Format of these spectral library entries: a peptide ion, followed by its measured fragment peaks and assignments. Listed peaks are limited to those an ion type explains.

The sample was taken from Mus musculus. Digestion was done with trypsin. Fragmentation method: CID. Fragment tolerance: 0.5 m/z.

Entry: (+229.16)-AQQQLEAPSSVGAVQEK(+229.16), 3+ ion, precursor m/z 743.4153
376.20 <333> = y1+
505.20 <383> = y2+
615.20 <117> = y3-H2O+
615.94 <261> = y10++
633.16 <494> = y3+
675.89 <935> = b11-H2O++
684.70 <75> = b11++
713.33 <321> = b12++
732.03 <296> = y4+
748.82 <335> = b13++
798.31 <999> = b5+ or b14++
803.27 <129> = y5+
860.46 <496> = y6+
862.42 <97> = b15++
927.05 <833> = b16++
998.30 <495> = b7+
999.34 <195> = b7+ isotope
How sure: very strong, 99%

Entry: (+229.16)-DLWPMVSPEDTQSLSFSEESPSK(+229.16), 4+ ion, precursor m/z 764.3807
280.78 <168> = y3++
376.12 <204> = y1+
486.36 <528> = b6++
529.84 <578> = b7++
560.14 <999> = y3+
561.12 <267> = y3+ isotope
613.74 <177> = y9++
644.15 <383> = b3+
647.16 <235> = y4+
670.18 <206> = y10++
713.90 <211> = y11++
750.85 <169> = b11++
858.17 <134> = b13++
872.15 <174> = b5+
971.30 <270> = b6+
972.18 <186> = b6+ isotope
999.18 <879> = y16++
1042.75 <463> = y17++
1058.27 <277> = b7+
1059.32 <156> = b7+ isotope
How sure: very strong, 99%

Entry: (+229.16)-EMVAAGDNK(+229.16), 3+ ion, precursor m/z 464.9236
245.69 <99> = y2++ or b2++
303.24 <193> = y3++
330.53 <165> = b4++
331.72 <431> = y4++
366.27 <999> = b5++
376.19 <311> = y1+
377.15 <49> = y1+ isotope
394.77 <670> = b6++
402.61 <61> = y6++
452.12 <153> = y7++ or b7++
458.88 <770> = prec-H2O+++
490.32 <435> = y2+
588.11 <164> = y3-NH3+
589.14 <209> = b3+
605.11 <144> = y3+
644.08 <60> = y4-H2O+
660.12 <568> = b4+
661.12 <118> = b4+ isotope
662.11 <155> = y4+
731.12 <400> = b5+
732.15 <101> = b5+ isotope
788.14 <109> = b6+
How sure: very strong, 99%